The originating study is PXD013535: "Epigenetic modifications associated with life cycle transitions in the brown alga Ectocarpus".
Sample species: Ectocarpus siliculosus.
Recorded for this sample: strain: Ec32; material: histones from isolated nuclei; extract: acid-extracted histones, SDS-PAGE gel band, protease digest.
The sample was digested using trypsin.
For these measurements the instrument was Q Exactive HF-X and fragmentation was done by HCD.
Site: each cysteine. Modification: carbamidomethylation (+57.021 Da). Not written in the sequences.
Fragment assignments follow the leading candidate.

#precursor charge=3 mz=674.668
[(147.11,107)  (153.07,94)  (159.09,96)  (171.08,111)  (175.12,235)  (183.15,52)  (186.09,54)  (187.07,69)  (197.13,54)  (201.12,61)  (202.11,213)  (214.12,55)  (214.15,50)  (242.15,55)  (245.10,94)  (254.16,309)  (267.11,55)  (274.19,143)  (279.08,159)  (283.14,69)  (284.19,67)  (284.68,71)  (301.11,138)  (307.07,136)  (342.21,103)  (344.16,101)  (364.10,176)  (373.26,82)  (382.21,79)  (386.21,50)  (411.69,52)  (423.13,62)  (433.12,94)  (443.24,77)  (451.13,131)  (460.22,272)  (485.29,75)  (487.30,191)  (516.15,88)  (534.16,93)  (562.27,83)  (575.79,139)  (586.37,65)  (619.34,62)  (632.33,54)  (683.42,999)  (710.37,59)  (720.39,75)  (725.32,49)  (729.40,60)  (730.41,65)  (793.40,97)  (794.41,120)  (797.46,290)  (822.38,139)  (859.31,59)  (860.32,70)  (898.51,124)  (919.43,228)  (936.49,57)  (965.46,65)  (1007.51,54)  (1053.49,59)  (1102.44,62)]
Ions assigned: 147.11: y1, 187.07: b2, 201.12: y4-NH3++, 301.11: b3, 619.34: y6, 720.39: y7, 1053.49: y10
Possible peptides:
- ADNLPM(ox)VVIADM(ox)TSNSAIK 90%
Mods: oxidation on M6 and oxidation on M12
Molecular formula: C84H144N22O31S2
Theoretical neutral mass: 2020.9809 Da
Explained intensity: 8%
Bonds covered: 6 of 18
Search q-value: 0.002
Protein match: Protein disulfide-isomerase (Pdi3, D7FM90)
Protein positions: 308-326
Taxon: Ectocarpus siliculosus
Precursor neutral mass: 2020.982 Da
Order taken from the database: A1-D2, L4-I9, A10-M12, S14-I18